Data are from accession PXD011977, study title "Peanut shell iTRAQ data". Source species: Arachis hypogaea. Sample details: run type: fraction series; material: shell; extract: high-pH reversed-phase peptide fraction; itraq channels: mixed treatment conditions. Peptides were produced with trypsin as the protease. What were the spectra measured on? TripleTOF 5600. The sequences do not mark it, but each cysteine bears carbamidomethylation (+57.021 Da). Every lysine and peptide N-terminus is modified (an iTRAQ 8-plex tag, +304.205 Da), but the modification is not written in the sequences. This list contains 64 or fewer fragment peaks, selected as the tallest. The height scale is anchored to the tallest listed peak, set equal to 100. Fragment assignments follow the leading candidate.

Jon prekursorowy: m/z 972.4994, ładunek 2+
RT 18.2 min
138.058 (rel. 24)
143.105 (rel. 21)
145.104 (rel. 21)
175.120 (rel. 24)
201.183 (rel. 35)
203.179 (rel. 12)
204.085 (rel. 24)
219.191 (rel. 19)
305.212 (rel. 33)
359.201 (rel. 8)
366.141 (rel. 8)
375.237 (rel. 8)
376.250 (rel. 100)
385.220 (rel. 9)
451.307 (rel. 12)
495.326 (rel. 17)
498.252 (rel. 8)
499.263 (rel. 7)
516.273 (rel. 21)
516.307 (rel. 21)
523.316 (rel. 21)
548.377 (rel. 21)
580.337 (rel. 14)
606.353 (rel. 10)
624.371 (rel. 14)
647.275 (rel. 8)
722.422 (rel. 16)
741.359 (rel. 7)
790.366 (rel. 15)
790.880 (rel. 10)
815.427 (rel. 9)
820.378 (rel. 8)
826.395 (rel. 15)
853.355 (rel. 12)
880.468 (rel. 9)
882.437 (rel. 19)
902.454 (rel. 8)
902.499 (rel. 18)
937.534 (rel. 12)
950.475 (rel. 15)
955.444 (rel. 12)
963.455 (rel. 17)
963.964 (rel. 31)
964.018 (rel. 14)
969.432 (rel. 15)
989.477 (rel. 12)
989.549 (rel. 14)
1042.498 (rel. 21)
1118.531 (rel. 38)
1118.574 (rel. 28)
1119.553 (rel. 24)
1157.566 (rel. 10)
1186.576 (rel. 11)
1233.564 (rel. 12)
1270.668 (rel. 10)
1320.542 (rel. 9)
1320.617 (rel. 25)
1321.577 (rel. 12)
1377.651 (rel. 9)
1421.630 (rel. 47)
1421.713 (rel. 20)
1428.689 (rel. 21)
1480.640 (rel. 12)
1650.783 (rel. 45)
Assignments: 175.120 y1 +R | 815.427 y7 | 902.454 y8 +S | 1118.531 y10 +ES | 1233.564 y11 +D | 1320.617 y12 +S | 1421.630 y13 +T | 376.250 b1 +A | 523.316 b2 +F | 624.371 b3 +T | 1042.498 b7 | 1186.576 b9 +SG | 1428.689 b11 +LE | 385.220 y3-NH3 | 499.263 y4-NH3 | 606.353 b3-H2O | 495.326 a2 | 963.964 p-NH3^2 | 305.212 cleaved tag
Suggested sequence: AFTSDESSGLENNIR
Posterior probability: 99%
Modified residues: only the fixed ones; Monoisotopic mass: 1942.9539 Da; Matched intensity: 39%; Backbone bonds with an ion: 10 of 14; Measured neutral mass: 1942.984 Da